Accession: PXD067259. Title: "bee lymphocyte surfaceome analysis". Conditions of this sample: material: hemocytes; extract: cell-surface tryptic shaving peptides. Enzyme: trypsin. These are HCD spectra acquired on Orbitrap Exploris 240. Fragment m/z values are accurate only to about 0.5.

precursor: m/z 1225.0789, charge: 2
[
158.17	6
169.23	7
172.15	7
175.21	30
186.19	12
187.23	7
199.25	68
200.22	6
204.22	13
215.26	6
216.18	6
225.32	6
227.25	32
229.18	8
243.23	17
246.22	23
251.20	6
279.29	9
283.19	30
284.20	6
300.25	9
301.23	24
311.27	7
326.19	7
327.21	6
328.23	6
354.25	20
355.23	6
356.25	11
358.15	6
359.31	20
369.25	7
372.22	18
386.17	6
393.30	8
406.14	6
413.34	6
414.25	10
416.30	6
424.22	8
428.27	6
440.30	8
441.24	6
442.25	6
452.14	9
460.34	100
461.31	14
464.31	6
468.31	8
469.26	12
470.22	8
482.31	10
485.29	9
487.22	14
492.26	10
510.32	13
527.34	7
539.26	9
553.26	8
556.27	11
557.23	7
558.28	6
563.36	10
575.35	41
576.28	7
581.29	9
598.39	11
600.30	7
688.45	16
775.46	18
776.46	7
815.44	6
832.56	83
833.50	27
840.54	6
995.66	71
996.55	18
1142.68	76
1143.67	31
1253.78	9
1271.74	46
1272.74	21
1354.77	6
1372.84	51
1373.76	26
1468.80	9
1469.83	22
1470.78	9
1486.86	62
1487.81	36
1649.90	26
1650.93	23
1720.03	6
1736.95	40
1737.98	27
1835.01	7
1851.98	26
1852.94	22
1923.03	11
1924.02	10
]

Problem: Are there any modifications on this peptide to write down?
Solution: No, there is none to report.

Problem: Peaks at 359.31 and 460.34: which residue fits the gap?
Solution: A residue mass of 101.05, that of threonine (T), matches the observed gap of 101.03.

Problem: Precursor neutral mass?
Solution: 2448.143 Da; that is (m/z − 1.00728) times 2.

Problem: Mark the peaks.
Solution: 175.21: y1 +R, 246.22: y2 +A, 359.31: y3 +L, 460.34: y4 +T, 575.35: y5 +D, 688.45: y6 +I, 775.46: y7 +S, 832.56: y8 +G, 995.66: y9 +Y, 1142.68: y10 +F, 1271.74: y11 +E, 1372.84: y12 +T, 1486.86: y13 +N, 1649.90: y14 +Y, 1736.95: y15 +S, 1851.98: y16 +D, 1923.03: y17 +A, 227.25: b2 +II, 356.25: b3 +E, 413.34: b4 +G, 527.34: b5 +N, 598.39: b6 +A, 158.17: y1-NH3, 229.18: y2-NH3, 815.44: y8-NH3, 1253.78: y11-H2O, 1354.77: y12-H2O, 1468.80: y13-H2O, 1469.83: y13-NH3, 1720.03: y15-NH3, 1835.01: y16-NH3, 510.32: b5-NH3, 581.29: b6-NH3, 199.25: a2, 328.23: a3, 461.31: y4 M+1, 576.28: y5 M+1, 776.46: y7 M+1, 833.50: y8 M+1, 996.55: y9 M+1, 1143.67: y10 M+1, 1272.74: y11 M+1, 1373.76: y12 M+1, 1470.78: y13-NH3 M+1, 1487.81: y13 M+1, 1650.93: y14 M+1, 1737.98: y15 M+1, 1852.94: y16 M+1, 1924.02: y17 M+1

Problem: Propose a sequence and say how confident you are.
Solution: IIEGNADSYNTEFYGSIDTLAR
How sure: confident, 99%

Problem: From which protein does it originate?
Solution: Hexamerin 70a (Hex70a, A0A8U0WQF3), residues 365 to 386.

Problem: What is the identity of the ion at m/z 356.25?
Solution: At m/z 356.25 the ion is b3, which denotes the first 3 residues (IIE), charge 1+.

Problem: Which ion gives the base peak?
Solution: That peak, m/z 460.34, is y4: the last 4 residues (TLAR), charge 1+.

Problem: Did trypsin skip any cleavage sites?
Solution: The peptide contains none.